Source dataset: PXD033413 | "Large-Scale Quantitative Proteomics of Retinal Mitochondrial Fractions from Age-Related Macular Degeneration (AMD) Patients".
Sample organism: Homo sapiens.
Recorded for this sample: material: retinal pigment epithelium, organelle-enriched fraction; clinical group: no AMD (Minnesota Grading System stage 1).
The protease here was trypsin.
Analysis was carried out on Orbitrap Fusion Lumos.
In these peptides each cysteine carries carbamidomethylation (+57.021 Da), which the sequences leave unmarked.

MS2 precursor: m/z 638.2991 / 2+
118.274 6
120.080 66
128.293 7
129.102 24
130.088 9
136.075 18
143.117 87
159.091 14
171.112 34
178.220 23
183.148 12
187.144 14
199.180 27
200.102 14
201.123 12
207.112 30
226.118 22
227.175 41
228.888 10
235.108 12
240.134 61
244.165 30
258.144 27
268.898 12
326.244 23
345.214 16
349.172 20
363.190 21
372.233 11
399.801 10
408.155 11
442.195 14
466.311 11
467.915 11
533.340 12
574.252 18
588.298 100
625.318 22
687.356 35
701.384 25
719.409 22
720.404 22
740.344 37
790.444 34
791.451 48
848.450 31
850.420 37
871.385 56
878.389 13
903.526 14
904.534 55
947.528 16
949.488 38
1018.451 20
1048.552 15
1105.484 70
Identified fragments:
349.17: y3+
625.32: y5+
740.34: y6+
871.39: y7+
1018.45: y8+
1105.48: y9+
171.11: b2+
258.14: b3+
129.10: y1-H2O+
130.09: y1-NH3+
240.13: b3-H2O+
143.12: a2+
120.08: imm(F)
136.08: imm(Y)
Putative IDs:
1. GISFMDYLSDK - firm, 99%
Modifications: none | Molecular formula: C57H86N12O19S | Share of listed intensity explained: 37% | Protein: Bridge-like lipid transfer protein family member 3B (BLTP3B, A0JNW5) | Location: 960-970 | Protein's organism: Homo sapiens
Likely interfering peptide: AQGFTEDTIVFLPQTDK, charge 3, m/z 637.32; its peaks: b2+ 200.10, y3+ 363.19, y5+ 588.30, y6+ 701.38, y7+ 848.45